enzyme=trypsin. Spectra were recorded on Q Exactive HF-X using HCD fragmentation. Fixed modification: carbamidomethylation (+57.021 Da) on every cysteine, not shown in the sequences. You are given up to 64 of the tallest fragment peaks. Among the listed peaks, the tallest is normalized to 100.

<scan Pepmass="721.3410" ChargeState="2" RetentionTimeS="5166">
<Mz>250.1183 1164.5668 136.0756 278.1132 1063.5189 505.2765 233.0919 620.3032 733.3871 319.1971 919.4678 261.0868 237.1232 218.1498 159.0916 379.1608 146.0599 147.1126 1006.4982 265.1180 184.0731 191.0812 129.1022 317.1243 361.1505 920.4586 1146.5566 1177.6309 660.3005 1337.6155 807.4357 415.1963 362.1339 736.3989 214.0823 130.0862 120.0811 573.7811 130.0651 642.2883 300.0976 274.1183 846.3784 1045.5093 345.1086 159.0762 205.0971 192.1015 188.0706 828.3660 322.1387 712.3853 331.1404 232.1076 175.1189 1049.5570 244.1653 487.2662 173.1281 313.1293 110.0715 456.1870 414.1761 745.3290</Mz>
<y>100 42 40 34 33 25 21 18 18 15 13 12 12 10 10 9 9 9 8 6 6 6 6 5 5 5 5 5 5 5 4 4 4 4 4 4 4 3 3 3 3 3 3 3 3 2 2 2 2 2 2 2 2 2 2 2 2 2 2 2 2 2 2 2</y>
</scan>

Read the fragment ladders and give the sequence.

Precursor: m/z 721.3410; charge: 2+; neutral mass: 1440.667 Da.

Reading from the C-terminal end, the y series starts at water plus a proton (19.018):
y1 147.1126: +128.0948 = K
y2 218.1498: +71.0372 = A
y3 319.1971: +101.0473 = T
y4 505.2765: +186.0794 = W
y5 620.3032: +115.0267 = D
y6 733.3871: +113.0839 = L/I
y7 919.4678: +186.0807 = W
y8 1006.4982: +87.0304 = S
y9 1063.5189: +57.0207 = G
y10 1164.5668: +101.0479 = T
The whole peptide (MH+) lies 277.11 above the last y ion, matching a gap that fits N + Y (order open)

b series, reading in from the N-terminus, initial value a proton (1.007):
b2 278.1132: +277.1059 = a gap that fits N + Y (order open)
b3 379.1608: +101.0476 = T

Partial sequence: [gap 277.1059]TGSWLDWTAK. L stands for leucine or isoleucine, which have the same mass.

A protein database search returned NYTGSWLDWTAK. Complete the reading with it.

Gap 277.1059 -> NY (277.106)
The whole peptide comes to 1440.667 Da, against 1440.667 measured.

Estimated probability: 99%
Peaks accounted for: a(2) (250.1183) | y(10) (1164.5668) | Imm-Y (136.0756) | b(2) (278.1132) | y(9) (1063.5189) | y(4) (505.2765) | y(5) (620.3032) | y(6) (733.3871) | y(3) (319.1971) | y(7) (919.4678) | b(2)-NH3 (261.0868) | internal-YT-CO (237.1232) | y(2) (218.1498) | Imm-W (159.0916) | b(3) (379.1608) | y(1) (147.1126) | y(8) (1006.4982) | internal-YT (265.1180) | y(1)-H2O (129.1022) | b(3)-H2O (361.1505) | y(10)-H2O (1146.5566) | internal-WLD (415.1963) | b(3)-NH3 (362.1339) | y(1)-NH3 (130.0862) | y(10)-H2O^2+ (573.7811) | internal-SW (274.1183) | y(9)-H2O (1045.5093) | internal-TG (159.0762) | internal-YTG (322.1387) | internal-GSW (331.1404) | y(4)-H2O (487.2662) | internal-GSW-H2O (313.1293)